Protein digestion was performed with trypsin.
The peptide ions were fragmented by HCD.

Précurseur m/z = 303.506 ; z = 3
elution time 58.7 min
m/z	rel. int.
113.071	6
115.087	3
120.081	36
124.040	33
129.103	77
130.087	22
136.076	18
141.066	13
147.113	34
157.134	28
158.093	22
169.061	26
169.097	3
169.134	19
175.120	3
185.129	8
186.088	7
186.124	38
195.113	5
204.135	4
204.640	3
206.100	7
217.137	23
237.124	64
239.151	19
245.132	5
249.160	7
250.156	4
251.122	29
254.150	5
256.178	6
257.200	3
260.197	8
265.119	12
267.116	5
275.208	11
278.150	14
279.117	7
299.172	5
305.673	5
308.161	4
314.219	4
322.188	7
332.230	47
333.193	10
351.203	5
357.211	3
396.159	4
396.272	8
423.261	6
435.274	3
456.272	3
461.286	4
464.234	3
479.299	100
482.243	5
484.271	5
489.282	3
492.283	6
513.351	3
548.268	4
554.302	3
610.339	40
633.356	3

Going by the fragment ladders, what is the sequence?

The precursor appears at m/z 303.506 with charge 3+; its neutral mass is 907.496 Da.

y ladder (C-terminus first), start = water + proton (19.018):
y1 147.113: +128.095 = K
y2 275.208: +128.095 = K
y3 332.230: +57.022 = G
y4 479.299: +147.069 = F
y5 610.339: +131.040 = M
How far from the last y ion to MH+? 298.16 = a gap that this step does not resolve

From a start of one proton (1.007), the b ions read from the N-terminal end:
b2 186.088: +185.081 = perhaps A + N, or G + Q (order unknown)
b3 299.172: +113.084 = L/I

Combined: {185.081}LMFGKK. These steps give only the mass of each gap. Read L as L or I.

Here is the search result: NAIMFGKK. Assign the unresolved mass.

NA accounts for the 185.081 gap (calc. 185.080).
Whole peptide: calculated 907.495 Da, measured 907.496.

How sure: very high
Labelled peaks: 120.081 immonium F | 129.103 y1-H2O | 130.087 y1-NH3 | 147.113 y1 | 158.093 a2 | 169.061 b2-NH3 | 186.088 b2 | 275.208 y2 | 299.172 b3 | 305.673 y5²⁺ | 314.219 y3-H2O | 332.230 y3 | 333.193 internal FGK | 461.286 y4-H2O | 464.234 internal MFGK | 479.299 y4 | 610.339 y5